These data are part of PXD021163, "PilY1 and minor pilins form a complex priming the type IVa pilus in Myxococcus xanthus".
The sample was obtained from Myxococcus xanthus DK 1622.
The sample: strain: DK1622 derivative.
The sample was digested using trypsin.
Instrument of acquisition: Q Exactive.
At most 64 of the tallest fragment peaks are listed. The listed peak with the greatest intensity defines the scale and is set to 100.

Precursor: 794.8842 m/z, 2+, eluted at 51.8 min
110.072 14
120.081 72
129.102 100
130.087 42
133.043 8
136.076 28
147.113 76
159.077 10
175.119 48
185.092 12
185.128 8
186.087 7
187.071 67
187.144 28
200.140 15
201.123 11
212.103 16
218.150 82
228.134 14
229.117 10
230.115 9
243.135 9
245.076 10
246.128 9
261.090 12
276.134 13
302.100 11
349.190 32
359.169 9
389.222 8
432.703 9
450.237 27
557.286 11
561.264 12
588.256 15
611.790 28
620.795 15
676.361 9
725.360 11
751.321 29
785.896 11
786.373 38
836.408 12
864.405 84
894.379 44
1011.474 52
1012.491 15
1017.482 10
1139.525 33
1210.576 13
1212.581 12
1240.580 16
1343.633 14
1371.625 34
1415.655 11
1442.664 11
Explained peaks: 147.113 is y1, 218.150 is y2, 349.190 is y3, 450.237 is y4, 725.360 is y6, 588.256 is b5, 751.321 is b6, 864.405 is b7, 432.703 is b7^2+, 1011.474 is b8, 1139.525 is b9, 1240.580 is b10, 620.795 is b10^2+, 1371.625 is b11, 1442.664 is b12, 129.102 is y1-H2O, 130.087 is y1-NH3, 200.140 is y2-H2O, 201.123 is y2-NH3, 561.264 is y5-NH3, 1415.655 is y12-NH3, 611.790 is b10-H2O^2+, 836.408 is a7, 1212.581 is a10, 1343.633 is a11, 786.373 is prec-NH3^2+, 212.103 is internal QT-H2O, 230.115 is internal QT, 276.134 is internal FQ, 120.081 is F immonium, 136.076 is Y immonium
Peptide: RMGNEYLFQTMAK, 99%
Matched intensity: 70%
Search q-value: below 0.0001
Measured neutral mass: 1587.754 Da
Residues whose order the peaks leave open: R1-E5